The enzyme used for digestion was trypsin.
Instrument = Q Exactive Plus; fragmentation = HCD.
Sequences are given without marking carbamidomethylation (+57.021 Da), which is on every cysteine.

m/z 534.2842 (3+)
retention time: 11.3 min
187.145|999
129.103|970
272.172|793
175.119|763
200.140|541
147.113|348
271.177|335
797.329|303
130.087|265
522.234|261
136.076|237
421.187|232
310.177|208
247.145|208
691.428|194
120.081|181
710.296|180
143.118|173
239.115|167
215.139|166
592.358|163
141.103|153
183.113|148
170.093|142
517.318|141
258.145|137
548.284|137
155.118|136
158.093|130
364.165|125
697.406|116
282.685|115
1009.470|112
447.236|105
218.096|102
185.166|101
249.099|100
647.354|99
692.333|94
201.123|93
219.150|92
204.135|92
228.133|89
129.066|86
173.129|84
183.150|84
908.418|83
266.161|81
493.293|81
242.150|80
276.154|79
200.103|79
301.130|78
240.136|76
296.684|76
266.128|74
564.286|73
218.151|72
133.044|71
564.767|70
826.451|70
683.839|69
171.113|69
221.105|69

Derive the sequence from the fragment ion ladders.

The neutral mass is 1599.831 Da for the 3+ precursor at m/z 534.2842.

For the y series, read from the C-terminus and start from water plus a proton (19.018):
y1 147.113: +128.095 = K
y2 204.135: +57.022 = G
y3 364.165: +160.030 = C(+57.02)
y4 421.187: +57.022 = G
y5 522.234: +101.047 = T
y7 710.296: +188.062 = possibly G + M, or S + T
y8 797.329: +87.033 = S
y10 1009.470: +212.141 = possibly L/I + V
Difference between MH+ and the last y ion: 591.37 = a stretch that the mass alone does not identify

b ladder from the N-terminus, baseline proton = 1.007:
b2 266.161: +265.154 = possibly H + K
b4 493.293: +227.132 = possibly A + R, or L/I + N, or Q + V
b5 592.358: +99.065 = V
b6 691.428: +99.070 = V

Between the cleavages of b 691.428 and y 797.329, by the precursor mass: 113.09 = L/I

So far the sequence reads <265.154><227.132>VVLS<188.062>TGCGK, with masses in place of the unread parts. L = Leu or Ile.

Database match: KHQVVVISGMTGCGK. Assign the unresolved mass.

Gap 265.154 -> KH (265.154)
Gap 227.132 -> QV (227.127)
Gap 188.062 -> GM (188.062)
The whole peptide comes to 1599.823 Da, against 1599.831 measured.

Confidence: high
Peak assignments: y1-H2O at 129.103 | y1-NH3 at 130.087 | imm. C(cam) at 133.044 | y1 at 147.113 | y2 at 204.135 | internal ISG-H2O at 240.136 | b4^2 at 247.145 | internal ISG at 258.145 | b2 at 266.161 | b5^2 at 296.684 | y3 at 364.165 | y4 at 421.187 | b4 at 493.293 | y5 at 522.234 | b5 at 592.358 | b6 at 691.428 | y7 at 710.296 | y8 at 797.329 | y10 at 1009.470